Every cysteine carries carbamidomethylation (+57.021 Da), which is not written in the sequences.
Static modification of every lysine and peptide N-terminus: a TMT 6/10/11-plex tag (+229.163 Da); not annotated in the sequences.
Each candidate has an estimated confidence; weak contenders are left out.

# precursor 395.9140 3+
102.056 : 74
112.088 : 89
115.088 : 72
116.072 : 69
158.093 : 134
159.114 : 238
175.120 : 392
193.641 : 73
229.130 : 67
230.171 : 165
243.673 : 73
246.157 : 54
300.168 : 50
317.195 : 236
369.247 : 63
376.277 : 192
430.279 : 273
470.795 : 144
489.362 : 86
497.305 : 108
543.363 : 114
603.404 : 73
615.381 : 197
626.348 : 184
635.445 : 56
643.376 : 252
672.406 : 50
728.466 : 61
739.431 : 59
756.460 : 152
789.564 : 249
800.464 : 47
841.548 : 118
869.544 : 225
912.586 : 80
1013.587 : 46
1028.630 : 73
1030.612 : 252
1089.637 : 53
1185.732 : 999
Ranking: {"RQELLAAR": "99%"}
Molecular formula: C48[13C]4H93N16[15N]O14 | Mass error: +0.8 ppm | Cleavages seen: 7 of 7 | Protein: Malate synthase (aceB, Q0K9K7) | Protein positions: 42-49 | Organism: Cupriavidus necator | Observed mass: 1184.720 Da | Order not shown by the fragments: none
Matched peaks:
imm(E): 102.056
imm(R-NH3): 112.088
y1-NH3: 158.093
y1: 175.120
b1^2: 193.641
y2-NH3: 229.130
intact tag: 230.171
y2: 246.157
y3-NH3: 300.168
y3: 317.195
y4: 430.279
b6^2: 470.795
b2-NH3: 497.305
y5: 543.363
a3: 615.381
b3-NH3: 626.348
b3: 643.376
y6: 672.406
a4: 728.466
b4-NH3: 739.431
b4: 756.460
y7: 800.464
a5: 841.548
b5: 869.544
parent: 1185.732

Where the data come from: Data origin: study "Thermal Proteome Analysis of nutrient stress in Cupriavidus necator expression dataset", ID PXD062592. The biological source of the sample is Cupriavidus necator H16. The sample: strain: H16; material: cells. The digesting enzyme was trypsin. Instrument = Q Exactive. Fragment peaks have been charge-reduced to 1+ wherever their charge could be determined.